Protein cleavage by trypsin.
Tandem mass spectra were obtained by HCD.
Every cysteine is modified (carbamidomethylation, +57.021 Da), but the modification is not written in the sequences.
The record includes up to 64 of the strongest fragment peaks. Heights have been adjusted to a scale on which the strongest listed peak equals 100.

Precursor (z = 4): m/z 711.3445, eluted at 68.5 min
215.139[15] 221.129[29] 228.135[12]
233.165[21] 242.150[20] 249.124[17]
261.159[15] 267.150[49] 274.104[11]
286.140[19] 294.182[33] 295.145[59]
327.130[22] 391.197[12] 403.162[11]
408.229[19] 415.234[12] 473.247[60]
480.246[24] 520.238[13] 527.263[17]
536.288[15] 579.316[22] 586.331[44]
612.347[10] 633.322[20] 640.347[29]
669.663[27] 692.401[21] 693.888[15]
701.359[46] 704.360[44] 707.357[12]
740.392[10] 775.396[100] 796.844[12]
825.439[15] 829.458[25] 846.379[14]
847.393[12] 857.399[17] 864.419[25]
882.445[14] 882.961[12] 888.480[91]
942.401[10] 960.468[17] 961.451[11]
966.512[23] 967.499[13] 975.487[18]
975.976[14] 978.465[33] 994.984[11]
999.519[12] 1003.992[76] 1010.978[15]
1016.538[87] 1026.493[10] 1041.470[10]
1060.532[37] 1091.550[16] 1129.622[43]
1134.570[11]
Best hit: STNGDTFLGGEDFDHALVHHLVGEFK
Confidence: 90%
Alternative assignments: none close
Calculated mass: 2841.3358 Da
Explained intensity: 24%
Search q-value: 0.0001
Order not shown by the fragments: S1-F7, G10-E11, D12-D14, H15-V18, G23-E24, F25-K26
Annotation: 228.135: int. LGG, 274.104: int. GDT, 294.182: y2, 415.234: y7(2+), 480.246: y4, 579.316: y5, 669.663: y18(3+), 692.401: y6, 693.888: y12(2+), 707.357: y19(3+), 829.458: y7, 882.445: y15(2+), 966.512: y8, 975.487: y17(2+), 994.984: y18-H2O(2+), 1003.992: y18(2+), 1060.532: y19(2+)
Another precursor seems to contribute: GIDVQQVSLVINYDLPSNR [z=3] - 286.140: b3, 473.247: y4, 586.331: y5, 701.359: y6, 740.392: b7, 864.419: y7, 978.465: y8, 1091.550: y9